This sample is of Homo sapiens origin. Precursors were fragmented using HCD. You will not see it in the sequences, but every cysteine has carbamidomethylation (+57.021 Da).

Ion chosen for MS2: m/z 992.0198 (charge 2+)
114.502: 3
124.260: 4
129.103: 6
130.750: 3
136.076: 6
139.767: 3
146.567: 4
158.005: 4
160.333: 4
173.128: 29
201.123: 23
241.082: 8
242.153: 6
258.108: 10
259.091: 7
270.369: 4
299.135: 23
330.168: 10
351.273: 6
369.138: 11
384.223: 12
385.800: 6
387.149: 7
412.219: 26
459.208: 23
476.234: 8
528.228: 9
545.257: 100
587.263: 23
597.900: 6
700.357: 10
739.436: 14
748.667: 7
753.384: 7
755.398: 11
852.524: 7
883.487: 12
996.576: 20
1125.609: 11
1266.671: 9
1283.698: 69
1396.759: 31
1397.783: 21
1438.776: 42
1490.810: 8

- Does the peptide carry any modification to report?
  No, none.

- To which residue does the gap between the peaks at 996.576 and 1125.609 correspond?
  A gap of 129.033 fits glutamate (E), residue mass 129.043.

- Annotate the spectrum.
  545.26: y5, 755.40: y7 +PI, 883.49: y8 +K, 996.58: y9 +I, 1125.61: y10 +E, 1283.70: y12 +GT, 1396.76: y13 +L, 201.12: b2 +SI, 330.17: b3 +E, 459.21: b4 +E, 587.26: b5 +Q, 700.36: b6 +L, 1438.78: b13, 528.23: y5-NH3, 1266.67: y12-NH3, 173.13: a2, 241.08: internal EE-H2O, 258.11: internal EQ, 259.09: internal EE, 299.14: internal PSN, 369.14: internal EEQ-H2O, 387.15: internal EEQ, 412.22: internal IPSN

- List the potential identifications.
  SIEEQLGTEIKPIPSNID (confidence 0.99)

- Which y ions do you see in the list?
  y5, y7, y8, y9, y10, y12 and y13.